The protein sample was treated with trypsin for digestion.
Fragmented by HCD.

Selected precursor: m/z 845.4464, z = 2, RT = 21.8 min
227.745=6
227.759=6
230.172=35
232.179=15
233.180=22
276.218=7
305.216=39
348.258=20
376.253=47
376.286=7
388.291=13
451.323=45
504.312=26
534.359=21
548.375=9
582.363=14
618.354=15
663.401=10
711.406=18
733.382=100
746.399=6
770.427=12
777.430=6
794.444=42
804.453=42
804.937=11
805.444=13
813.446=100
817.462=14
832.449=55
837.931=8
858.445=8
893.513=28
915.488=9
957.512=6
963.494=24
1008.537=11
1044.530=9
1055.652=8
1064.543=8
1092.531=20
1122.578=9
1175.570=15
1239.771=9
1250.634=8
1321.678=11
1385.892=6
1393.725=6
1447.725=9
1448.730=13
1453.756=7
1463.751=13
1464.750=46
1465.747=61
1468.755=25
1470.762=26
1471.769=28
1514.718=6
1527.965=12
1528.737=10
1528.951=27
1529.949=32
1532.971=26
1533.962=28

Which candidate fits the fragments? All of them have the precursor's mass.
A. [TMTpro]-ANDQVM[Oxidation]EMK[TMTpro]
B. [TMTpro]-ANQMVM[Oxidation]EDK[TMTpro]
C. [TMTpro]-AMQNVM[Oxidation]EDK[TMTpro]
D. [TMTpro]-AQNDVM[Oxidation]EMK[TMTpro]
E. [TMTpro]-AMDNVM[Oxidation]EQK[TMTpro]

Which one? D, [TMTpro]-AQNDVM[Oxidation]EMK[TMTpro]. Matched ions (b and y): 8 for A, 3 for B, 2 for C, 10 for D and 2 for E.

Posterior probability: 90%
Also possible: [TMTpro]-AQNDVMEM[Oxidation]K[TMTpro] 10%
Fragment ions, taking the likeliest candidate:
m/z 305.216: intact tag
m/z 348.258: a1
m/z 376.253: b1
m/z 451.323: y1
m/z 504.312: b2
m/z 582.363: y2
m/z 618.354: b3
m/z 711.406: y3
m/z 733.382: b4
m/z 794.444: y4-CH4SO
m/z 804.453: a5
m/z 813.446: parent-CH4SO^2+
m/z 832.449: b5
m/z 858.445: y4
m/z 893.513: y5-CH4SO
m/z 915.488: b6-CH4SO
m/z 957.512: y5
m/z 1008.537: y6-CH4SO
m/z 1044.530: b7-CH4SO
m/z 1122.578: y7-CH4SO
m/z 1175.570: b8-CH4SO
m/z 1250.634: y8-CH4SO